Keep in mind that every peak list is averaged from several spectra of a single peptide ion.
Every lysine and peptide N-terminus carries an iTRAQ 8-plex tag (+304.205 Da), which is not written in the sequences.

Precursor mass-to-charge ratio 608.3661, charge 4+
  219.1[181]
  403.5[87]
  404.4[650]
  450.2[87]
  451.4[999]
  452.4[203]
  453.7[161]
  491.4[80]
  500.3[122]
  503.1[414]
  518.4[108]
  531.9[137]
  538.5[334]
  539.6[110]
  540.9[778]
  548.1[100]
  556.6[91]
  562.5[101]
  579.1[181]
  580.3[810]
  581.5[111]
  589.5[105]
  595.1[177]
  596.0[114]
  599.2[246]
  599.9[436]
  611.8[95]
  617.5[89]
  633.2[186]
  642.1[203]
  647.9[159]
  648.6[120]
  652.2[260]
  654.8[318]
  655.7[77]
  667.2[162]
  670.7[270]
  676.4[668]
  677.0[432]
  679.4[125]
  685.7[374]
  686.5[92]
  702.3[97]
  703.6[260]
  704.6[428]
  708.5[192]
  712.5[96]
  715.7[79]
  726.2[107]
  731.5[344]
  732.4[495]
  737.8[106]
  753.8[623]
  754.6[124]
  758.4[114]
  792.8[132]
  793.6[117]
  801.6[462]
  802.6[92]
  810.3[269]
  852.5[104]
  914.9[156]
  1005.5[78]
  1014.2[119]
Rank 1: VPTPNVSVVDLVINVEK 99%
PTMs: only the fixed ones | Calculated mass: 2429.4355 Da | Cleavages seen: 7 of 16 | Source protein: Glyceraldehyde-3-phosphate dehydrogenase GAPB, chloroplastic (GAPB, P25857) | Location: 317-333 | Species: Arabidopsis thaliana | Residues whose order the peaks leave open: P2-T3, P4-V8, D10-N14
Marked peaks: y_1 451.4, y_2 580.3, y_3 679.4, y_8(2+) 617.5, y_9(2+) 667.2, y_14(2+) 914.9, y_16(2+) 1014.2, b_1 404.4, b_8-H2O(2+) 540.9, b_11-H2O(2+) 704.6, y_1 iso1 452.4, y_2 iso1 581.5

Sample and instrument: The sample under study is from Arabidopsis thaliana. Peptide fragmentation: CID. Fragment tolerance: 0.5 m/z.